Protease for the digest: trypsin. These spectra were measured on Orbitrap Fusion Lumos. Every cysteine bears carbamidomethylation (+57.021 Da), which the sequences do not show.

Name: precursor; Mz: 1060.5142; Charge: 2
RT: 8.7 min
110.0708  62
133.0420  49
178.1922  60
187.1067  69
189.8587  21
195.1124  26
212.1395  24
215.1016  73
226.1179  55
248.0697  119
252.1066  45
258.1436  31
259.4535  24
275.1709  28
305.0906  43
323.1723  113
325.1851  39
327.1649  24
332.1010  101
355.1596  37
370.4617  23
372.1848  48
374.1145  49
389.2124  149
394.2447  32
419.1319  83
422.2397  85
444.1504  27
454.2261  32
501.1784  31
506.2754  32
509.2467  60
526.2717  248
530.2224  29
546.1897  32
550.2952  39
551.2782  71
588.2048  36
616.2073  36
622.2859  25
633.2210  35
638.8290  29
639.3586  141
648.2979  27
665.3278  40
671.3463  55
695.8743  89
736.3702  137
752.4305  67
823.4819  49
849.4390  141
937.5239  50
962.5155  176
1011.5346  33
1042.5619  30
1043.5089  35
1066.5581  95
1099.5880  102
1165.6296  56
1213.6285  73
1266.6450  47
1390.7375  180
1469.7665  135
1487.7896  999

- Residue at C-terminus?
  Lysine (K)

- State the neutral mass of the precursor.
  2119.014 Da, i.e. (m/z − 1.00728) × 2.

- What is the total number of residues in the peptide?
  Residue count: 19.

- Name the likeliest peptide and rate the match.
  - DVSCGNPPQVENAIIHNQK (confidence 99%)

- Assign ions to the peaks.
  immonium H 110.0708
immonium C(cam) 133.0420
a2 187.1067
internal-PP 195.1124
b2 215.1016
internal-PQ 226.1179
internal-SC 248.0697
internal-HN 252.1066
y2-NH3 258.1436
y2 275.1709
internal-SCG 305.0906
internal-PPQ 323.1723
internal-PQV 325.1851
internal-CGN 332.1010
y3-NH3 372.1848
y3 389.2124
internal-SCGN 419.1319
internal-PPQV 422.2397
b4-H2O 444.1504
internal-PQVE 454.2261
b5-H2O 501.1784
y4-NH3 509.2467
y4 526.2717
internal-PPQVE 551.2782
b6-NH3 616.2073
b6 633.2210
y11-NH3++ 638.8290
y5 639.3586
internal-PPQVEN 665.3278
y12++ 695.8743
y6 752.4305
y7 823.4819
y8 937.5239
y9 1066.5581
y10 1165.6296
y12 1390.7375
y13-H2O 1469.7665
y13 1487.7896